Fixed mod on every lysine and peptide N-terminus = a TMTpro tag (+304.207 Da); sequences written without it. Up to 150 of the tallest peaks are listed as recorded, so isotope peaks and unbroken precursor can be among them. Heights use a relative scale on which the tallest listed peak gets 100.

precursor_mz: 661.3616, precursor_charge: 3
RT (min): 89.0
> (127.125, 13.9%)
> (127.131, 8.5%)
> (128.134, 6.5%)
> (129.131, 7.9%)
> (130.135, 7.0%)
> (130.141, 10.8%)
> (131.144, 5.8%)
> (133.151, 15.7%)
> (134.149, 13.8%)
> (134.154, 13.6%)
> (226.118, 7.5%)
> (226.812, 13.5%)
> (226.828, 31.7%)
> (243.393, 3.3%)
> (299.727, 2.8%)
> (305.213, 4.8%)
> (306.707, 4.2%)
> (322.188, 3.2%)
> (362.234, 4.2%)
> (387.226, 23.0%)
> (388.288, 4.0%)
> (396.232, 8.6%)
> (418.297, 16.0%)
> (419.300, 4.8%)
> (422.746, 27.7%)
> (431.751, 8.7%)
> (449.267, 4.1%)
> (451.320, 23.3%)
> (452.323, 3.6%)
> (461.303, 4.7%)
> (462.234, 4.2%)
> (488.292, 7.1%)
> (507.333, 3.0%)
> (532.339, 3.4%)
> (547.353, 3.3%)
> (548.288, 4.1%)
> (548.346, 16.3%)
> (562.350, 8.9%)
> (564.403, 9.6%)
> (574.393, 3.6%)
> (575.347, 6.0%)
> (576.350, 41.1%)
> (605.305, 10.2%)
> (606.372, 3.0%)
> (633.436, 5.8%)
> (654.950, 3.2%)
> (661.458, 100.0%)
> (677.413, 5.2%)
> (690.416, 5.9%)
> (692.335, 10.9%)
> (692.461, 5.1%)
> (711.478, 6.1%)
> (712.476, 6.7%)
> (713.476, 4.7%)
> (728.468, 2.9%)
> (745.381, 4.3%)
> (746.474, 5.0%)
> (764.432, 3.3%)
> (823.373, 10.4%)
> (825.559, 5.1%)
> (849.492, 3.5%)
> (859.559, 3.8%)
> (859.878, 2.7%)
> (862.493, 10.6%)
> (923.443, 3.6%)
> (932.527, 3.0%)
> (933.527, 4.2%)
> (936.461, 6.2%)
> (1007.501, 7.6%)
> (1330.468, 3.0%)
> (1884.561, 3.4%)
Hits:
1) SGLQTALALMSGPEFR, 0.99
Mods: only the fixed ones | Molecular formula: C81[13C]7H145N21[15N]2O26S | Monoisotopic mass: 1981.0627 Da | Cleavages seen: 12 of 15 | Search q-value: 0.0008 | Source protein: Nucleotide sugar epimerase/dehydratase (wbpM, Q6MMD5) | Taxon: Bdellovibrio bacteriovorus | Measured neutral mass: 1981.063 Da | Stretches of unproven order: S1-G2, T5-A6, F15-R16
Peak labels: 127.125 is reporter ion, 127.131 is reporter ion, 128.134 is reporter ion, 129.131 is reporter ion, 130.135 is reporter ion, 130.141 is reporter ion, 131.144 is reporter ion, 133.151 is reporter ion, 134.149 is reporter ion, 134.154 is reporter ion, 226.118 is y3²⁺, 305.213 is whole tag, 322.188 is y2, 449.267 is b2, 548.288 is y4, 562.350 is b3, 605.305 is y5, 690.416 is b4, 692.335 is y6, 823.373 is y7, 862.493 is b6, 936.461 is y8, 1007.501 is y9

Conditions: Enzymatic digestion was performed using trypsin. Data were collected on Orbitrap Fusion Lumos.